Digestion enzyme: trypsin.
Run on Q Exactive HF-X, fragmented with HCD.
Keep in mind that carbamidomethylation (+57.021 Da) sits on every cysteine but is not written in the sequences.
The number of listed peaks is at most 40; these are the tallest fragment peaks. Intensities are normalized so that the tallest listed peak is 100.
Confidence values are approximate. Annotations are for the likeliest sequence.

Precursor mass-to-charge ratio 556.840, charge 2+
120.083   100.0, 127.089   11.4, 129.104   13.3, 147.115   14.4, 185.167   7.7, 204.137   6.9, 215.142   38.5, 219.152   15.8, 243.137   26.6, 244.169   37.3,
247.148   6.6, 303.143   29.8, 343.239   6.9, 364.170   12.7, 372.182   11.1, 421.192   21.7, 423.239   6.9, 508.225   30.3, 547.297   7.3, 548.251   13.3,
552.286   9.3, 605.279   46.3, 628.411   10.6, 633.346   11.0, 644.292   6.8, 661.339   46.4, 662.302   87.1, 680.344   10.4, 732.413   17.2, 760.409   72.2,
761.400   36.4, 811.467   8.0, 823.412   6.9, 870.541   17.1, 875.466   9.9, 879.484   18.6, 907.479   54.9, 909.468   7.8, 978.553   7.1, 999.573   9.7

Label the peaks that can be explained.
147.115 = y1; 244.169 = y2; 343.239 = y3; 628.411 = y6; 870.541 = y8; 243.137 = b2; 372.182 = b3; 129.104 = y1-H2O; 215.142 = a2

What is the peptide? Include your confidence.
1. IEELATLVPK: secure, 99%
Further peaks fit a co-eluting peptide: DREFIVFVGPSGCGK (3+, m/z 556.62): 204.137 = y2; 364.170 = y3; 421.192 = y4; 508.225 = y5; 548.251 = b4; 605.279 = y6; 661.339 = b5; 662.302 = y7; 760.409 = b6; 907.479 = b7